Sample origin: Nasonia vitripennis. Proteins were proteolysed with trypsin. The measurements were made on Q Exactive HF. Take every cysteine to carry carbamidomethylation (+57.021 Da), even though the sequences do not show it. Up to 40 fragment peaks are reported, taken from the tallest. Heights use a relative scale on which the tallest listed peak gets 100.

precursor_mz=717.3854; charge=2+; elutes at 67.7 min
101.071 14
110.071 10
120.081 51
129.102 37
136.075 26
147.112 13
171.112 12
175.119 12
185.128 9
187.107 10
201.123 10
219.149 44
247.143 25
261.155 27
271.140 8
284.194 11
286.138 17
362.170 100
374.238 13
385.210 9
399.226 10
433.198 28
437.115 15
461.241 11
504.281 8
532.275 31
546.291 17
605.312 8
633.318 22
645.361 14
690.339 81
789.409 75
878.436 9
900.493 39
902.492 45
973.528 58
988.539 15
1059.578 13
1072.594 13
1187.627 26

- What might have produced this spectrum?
  VFDVAIVGGSDINK
ID confidence: 99%

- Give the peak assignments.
  imm F = 120.081, y(1)-H2O = 129.102, y(1) = 147.112, internal-VA = 171.112, internal-AI = 185.128, a(2) = 219.149, b(2) = 247.143, y(2) = 261.155, internal-VAI = 284.194, internal-DVA = 286.138, b(3) = 362.170, y(3) = 374.238, b(4) = 461.241, a(5) = 504.281, b(5) = 532.275, y(6) = 633.318, b(6) = 645.361, y(7) = 690.339, y(8) = 789.409, y(9) = 902.492, y(10) = 973.528, y(11) = 1072.594, y(12) = 1187.627

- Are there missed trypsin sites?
  The peptide contains none.

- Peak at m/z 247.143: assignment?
  The m/z 247.143 peak is b(2), meaning the first 2 residues (VF), charge 1+.

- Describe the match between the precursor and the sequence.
  Theoretical m/z 717.3854; mass error 0.0 ppm.

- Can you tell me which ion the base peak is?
  The peak at m/z 362.170 is b(3): the first 3 residues (VFD), charge 1+.